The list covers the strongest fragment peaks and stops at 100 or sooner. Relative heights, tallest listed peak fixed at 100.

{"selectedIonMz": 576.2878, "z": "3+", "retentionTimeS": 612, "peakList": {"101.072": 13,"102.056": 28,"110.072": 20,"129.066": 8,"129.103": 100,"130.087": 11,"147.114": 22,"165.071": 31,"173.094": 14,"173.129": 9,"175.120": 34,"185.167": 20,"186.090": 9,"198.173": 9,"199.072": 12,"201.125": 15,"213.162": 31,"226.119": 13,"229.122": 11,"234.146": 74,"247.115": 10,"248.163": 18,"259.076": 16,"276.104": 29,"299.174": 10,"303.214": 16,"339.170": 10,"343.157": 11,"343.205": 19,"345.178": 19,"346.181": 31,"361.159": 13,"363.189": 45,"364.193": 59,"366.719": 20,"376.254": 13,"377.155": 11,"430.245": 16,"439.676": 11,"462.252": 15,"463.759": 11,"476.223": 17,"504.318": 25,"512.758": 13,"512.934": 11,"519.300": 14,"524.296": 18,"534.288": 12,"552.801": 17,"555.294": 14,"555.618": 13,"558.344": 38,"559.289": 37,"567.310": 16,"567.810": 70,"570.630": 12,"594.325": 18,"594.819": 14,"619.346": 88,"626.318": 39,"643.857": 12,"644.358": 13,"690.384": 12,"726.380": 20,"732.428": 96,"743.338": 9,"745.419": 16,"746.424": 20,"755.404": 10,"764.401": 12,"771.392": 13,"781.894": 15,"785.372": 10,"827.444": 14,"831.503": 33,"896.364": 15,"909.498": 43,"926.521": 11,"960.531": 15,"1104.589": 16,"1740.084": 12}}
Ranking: {"M[Oxidation]QTVM[Oxidation]GSEVLDQKTK": 0.99}
Modifications: oxidation on M1 and oxidation on M5; Error: +8.0 ppm; Explained intensity: 40%; Backbone bonds with an ion: 13 of 14; Stretches of unproven order: M1-Q2
Interpreted peaks: 129.103 is y1-H2O; 732.428 is y6; 619.346 is y5; 626.318 is y11^2+; 831.503 is y7; 276.104 is b2; 102.056 is immonium E; 504.318 is y4; 147.114 is y1; 726.380 is y13^2+; 366.719 is y6^2+; 524.296 is y9^2+; 594.325 is y11-CH4SO^2+; 248.163 is y2; 552.801 is y10^2+; 476.223 is b4; 1104.589 is y10; 259.076 is b2-NH3; 781.894 is y14-NH3^2+; 960.531 is y8; 896.364 is b8; 376.254 is y3; 101.072 is immonium Q; 377.155 is b3; 130.087 is y1-NH3

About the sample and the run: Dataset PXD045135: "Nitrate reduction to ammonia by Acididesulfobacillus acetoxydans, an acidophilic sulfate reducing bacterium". Organism: Acididesulfobacillus acetoxydans. Conditions of this sample: strain: DSM 29876; material: cells; medium: anoxic basal medium with glycerol and yeast extract; time: mid-exponential phase; treatment: nitrate as electron acceptor (20 mM nitrate). Digestion enzyme: trypsin. Note that the data were acquired on Orbitrap Exploris 480 with HCD fragmentation.